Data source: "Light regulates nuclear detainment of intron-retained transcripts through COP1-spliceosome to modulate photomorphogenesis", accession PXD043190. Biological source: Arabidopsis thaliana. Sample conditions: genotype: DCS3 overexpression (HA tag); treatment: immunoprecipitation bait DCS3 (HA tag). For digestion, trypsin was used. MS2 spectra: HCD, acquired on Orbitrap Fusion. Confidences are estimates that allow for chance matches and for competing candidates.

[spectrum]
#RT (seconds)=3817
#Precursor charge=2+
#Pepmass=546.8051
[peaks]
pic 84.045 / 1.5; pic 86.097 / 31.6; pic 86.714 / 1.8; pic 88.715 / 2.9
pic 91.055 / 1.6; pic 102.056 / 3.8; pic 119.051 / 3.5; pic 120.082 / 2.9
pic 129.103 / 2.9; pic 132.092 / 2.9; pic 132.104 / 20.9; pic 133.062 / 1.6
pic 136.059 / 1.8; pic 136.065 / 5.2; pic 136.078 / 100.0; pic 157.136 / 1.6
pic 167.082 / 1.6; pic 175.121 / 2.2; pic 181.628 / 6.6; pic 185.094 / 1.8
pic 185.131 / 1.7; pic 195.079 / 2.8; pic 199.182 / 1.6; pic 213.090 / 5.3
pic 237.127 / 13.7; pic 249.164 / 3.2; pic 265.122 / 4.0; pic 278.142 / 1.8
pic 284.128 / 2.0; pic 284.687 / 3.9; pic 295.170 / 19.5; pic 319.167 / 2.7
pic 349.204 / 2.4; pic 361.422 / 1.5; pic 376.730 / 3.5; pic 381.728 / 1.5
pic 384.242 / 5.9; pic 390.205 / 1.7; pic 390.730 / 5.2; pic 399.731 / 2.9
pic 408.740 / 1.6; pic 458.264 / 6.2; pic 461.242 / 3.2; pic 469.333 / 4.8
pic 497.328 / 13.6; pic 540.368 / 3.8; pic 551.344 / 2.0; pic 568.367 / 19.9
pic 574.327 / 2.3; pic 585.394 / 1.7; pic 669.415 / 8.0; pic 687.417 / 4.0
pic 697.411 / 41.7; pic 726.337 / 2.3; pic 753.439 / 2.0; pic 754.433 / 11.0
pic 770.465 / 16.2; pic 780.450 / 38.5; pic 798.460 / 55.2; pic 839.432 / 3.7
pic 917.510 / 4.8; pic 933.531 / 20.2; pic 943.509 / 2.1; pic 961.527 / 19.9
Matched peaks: 84.045 [immonium E-H2O] | 86.097 [immonium L/I] | 102.056 [immonium E] | 132.104 [y1+] | 136.078 [immonium Y] | 157.136 [internal LA-CO] | 185.131 [internal LA] | 237.127 [internal TY-CO] | 265.122 [internal TY] | 284.687 [b5++] | 295.170 [y2+] | 384.242 [b3+] | 390.730 [b7-H2O++] | 399.731 [b7++] | 469.333 [a4+] | 497.328 [b4+] | 540.368 [a5+] | 551.344 [b5-NH3+] | 568.367 [b5+] | 669.415 [a6+] | 697.411 [b6+] | 770.465 [a7+] | 780.450 [b7-H2O+] | 798.460 [b7+] | 933.531 [a8+] | 943.509 [b8-H2O+] | 961.527 [b8+]
Ranked matches: {"RVQLAETYL": "99%"}
Calculated mass: 1091.5975 Da
Precursor error: -1.7 ppm
Matched intensity: 81%
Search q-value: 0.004